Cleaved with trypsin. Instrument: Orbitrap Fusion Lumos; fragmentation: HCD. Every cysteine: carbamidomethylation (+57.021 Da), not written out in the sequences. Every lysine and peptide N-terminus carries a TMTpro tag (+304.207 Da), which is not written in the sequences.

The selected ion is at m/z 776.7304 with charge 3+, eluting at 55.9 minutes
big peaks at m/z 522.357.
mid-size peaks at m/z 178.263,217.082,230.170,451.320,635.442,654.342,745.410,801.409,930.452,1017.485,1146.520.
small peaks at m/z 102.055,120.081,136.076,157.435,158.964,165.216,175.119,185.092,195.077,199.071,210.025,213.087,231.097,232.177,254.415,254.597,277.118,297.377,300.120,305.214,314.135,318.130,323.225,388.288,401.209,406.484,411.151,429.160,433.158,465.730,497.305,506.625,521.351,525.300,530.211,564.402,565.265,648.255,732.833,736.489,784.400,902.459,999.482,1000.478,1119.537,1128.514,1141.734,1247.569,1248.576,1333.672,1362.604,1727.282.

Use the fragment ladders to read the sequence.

Neutral precursor mass: 2327.169 Da, from m/z 776.7304 at charge 3+.

y series | from C-terminus | start H2O + H+ (19.018):
y1 451.320: +432.302 = K(+304.21)
y2 522.357: +71.037 = A
y3 635.442: +113.085 = L/I
y4 736.489: +101.047 = T
Delta (MH+ - last y): 1591.69 = a gap, not read here

From a start of one proton (1.007), the b ions read from the N-terminal end:
b2 525.300: +524.293 = possibly G + Y, after taking off the terminal +304.21
b3 654.342: +129.042 = E
b4 801.409: +147.067 = F
b5 930.452: +129.043 = E
b6 1017.485: +87.033 = S
b7 1146.520: +129.035 = E
b8 1247.569: +101.049 = T
b9 1362.604: +115.035 = D

The complement of y 736.489 lies 230.09 from b 1362.604: possibly E + T, or M + V

Sequence with mass gaps: <gap 524.293>EFESETD<gap 230.09>TLAK. Any L could be I.

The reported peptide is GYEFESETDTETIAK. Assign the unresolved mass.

524.293: [TMTpro]-GY, 524.292 by calculation
230.09: TE, 230.090 by calculation
Calculated mass 2327.167 Da; observed 2327.169 Da.

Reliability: secure
Fragment assignments: immonium E (102.06), immonium F (120.08), immonium Y (136.08), int. ES-H2O (199.07), int. ET-H2O (213.09), int. ES (217.08), int. ET (231.10), int. EF (277.12), int. SET-H2O (300.12), intact tag (305.21), int. SET (318.13), int. SETD (433.16), y1 (451.32), a2 (497.31), y2 (522.36), b2 (525.30), y3 (635.44), b3 (654.34), y4 (736.49), b4 (801.41), a5 (902.46), b5 (930.45), b6-H2O (999.48), b6-H2O 13C (1000.48), b6 (1017.49), b7-H2O (1128.51), b7 (1146.52), b8 (1247.57), b8 13C (1248.58), b9 (1362.60)